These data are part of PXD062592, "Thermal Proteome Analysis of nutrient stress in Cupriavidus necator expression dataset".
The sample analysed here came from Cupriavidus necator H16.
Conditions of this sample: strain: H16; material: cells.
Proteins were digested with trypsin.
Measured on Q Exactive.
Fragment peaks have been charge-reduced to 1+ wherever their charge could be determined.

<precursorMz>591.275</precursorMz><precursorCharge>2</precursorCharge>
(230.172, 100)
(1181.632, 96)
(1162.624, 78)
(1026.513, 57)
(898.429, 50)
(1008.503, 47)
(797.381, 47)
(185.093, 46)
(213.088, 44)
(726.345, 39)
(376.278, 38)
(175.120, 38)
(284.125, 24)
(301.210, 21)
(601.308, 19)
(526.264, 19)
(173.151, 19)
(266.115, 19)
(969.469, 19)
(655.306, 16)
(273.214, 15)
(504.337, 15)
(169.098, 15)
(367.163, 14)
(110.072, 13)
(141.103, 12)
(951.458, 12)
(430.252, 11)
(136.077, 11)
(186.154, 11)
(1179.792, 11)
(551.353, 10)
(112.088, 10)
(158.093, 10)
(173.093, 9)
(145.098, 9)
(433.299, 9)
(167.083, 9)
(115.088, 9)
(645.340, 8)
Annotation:
- y1, 175.120
- y4, 526.264
- y5, 655.306
- y6, 726.345
- y7, 797.381
- y8, 898.429
- y9, 969.469
- b2, 213.088
- b3, 284.125
- y1-NH3, 158.093
- y9-H2O, 951.458
- b3-H2O, 266.115
- b4-H2O, 367.163
- a2, 185.093
- immonium R-NH3, 112.088
- immonium Y, 136.077
Assignment: DPATAAEYTSR
How sure: confident
Runners-up: none
Formula: C49H76N14O20; Matched intensity: 39%; From protein: Malic enzyme (NADP) (maeB, Q0KCX7); Observed mass: 1180.535 Da; Stretches of unproven order: D1-P2, Y8-S10